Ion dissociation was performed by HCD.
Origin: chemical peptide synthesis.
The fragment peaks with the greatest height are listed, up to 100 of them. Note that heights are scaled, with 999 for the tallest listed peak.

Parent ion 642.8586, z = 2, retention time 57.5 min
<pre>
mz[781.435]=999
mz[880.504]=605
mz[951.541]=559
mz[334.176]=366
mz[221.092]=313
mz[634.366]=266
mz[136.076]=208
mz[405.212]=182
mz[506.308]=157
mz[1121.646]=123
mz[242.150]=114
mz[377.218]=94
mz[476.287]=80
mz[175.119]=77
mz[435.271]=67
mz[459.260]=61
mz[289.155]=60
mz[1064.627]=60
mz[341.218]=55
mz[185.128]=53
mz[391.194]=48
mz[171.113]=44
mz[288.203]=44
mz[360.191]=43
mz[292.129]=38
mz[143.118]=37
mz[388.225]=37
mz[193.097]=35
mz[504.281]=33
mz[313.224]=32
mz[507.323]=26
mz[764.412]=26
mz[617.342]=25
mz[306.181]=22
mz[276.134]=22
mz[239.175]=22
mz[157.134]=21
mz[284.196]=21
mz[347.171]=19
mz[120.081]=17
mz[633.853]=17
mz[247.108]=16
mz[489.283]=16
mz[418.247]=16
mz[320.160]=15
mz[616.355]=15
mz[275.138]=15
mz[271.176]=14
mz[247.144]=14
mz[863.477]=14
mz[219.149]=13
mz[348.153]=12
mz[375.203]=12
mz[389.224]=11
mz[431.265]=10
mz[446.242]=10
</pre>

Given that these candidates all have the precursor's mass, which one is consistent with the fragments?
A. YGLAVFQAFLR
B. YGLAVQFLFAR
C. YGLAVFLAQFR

Answer: A
Matching b and y ions: 14 for A, 11 for B and 11 for C.

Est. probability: 0.99
Fragment matches: immonium F 120.08, immonium Y 136.08, internal-GL-CO 143.12, internal-LA-CO 157.13, internal-GL 171.11, y1 175.12, internal-LA 185.13, a2 193.10, internal-VF-CO 219.15, b2 221.09, internal-GLA 242.15, internal-VF 247.14, y2-NH3 271.18, internal-FQ 276.13, internal-LAV 284.20, y2 288.20, a3 306.18, b3 334.18, internal-GLAV 341.22, internal-FQA 347.17, internal-VFQ 375.20, a4 377.22, b4 405.21, y3-NH3 418.25, internal-LAVF 431.27, y3 435.27, internal-AVFQ 446.24, a5 476.29, y4-NH3 489.28, b5 504.28, y4 506.31, y5-NH3 617.34, precursor-H2O++ 633.85, y5 634.37, y6-NH3 764.41, y6 781.44, y7-NH3 863.48, y7 880.50, y8 951.54, y9 1064.63, y10 1121.65